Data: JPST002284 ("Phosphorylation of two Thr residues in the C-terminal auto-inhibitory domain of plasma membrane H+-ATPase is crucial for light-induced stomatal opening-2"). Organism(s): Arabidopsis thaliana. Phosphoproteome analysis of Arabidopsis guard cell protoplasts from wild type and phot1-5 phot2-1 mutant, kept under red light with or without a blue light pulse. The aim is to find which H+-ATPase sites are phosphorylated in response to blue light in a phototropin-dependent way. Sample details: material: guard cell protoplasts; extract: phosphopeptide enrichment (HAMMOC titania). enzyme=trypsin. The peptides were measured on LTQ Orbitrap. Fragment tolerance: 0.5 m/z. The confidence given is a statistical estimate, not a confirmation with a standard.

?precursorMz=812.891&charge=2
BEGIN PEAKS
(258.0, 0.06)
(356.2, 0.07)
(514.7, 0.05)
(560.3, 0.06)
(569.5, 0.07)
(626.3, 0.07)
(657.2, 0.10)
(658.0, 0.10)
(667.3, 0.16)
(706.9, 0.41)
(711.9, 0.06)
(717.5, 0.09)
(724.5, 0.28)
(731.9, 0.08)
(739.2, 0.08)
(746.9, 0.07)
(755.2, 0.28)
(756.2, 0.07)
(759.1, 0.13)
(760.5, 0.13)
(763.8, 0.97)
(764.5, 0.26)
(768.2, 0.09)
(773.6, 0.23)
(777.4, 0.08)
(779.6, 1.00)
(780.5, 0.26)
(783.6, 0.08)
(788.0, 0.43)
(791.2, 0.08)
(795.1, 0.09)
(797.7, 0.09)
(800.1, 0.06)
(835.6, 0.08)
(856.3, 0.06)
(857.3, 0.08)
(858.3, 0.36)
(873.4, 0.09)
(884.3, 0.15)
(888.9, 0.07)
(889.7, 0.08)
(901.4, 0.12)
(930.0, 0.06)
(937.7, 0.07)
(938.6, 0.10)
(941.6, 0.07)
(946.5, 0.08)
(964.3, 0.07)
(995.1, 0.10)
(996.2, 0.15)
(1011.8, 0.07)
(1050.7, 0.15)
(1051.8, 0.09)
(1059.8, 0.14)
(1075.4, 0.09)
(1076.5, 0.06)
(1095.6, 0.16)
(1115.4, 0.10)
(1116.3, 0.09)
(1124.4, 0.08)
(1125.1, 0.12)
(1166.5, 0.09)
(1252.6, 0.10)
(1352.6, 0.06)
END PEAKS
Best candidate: IVVM[Oxidation]ANQEGPTIT[Phospho]R - more likely than not; alternatively IVVM[Oxidation]ANQEGPT[Phospho]ITR - less likely
The site of the modification is ambiguous.
Peak annotations, taking the likeliest candidate: 258.0 = y2-H3PO4, 356.2 = y2, 569.5 = y5-H3PO4, 667.3 = y5, 706.9 = y12 2+, 724.5 = y6, 763.8 = precursor-H3PO4 2+, 884.3 = b8-NH3, 901.4 = b8, 941.6 = b9-NH3, 1095.6 = y9, 1166.5 = y10, 1252.6 = b12-NH3, 1352.6 = b13-H3PO4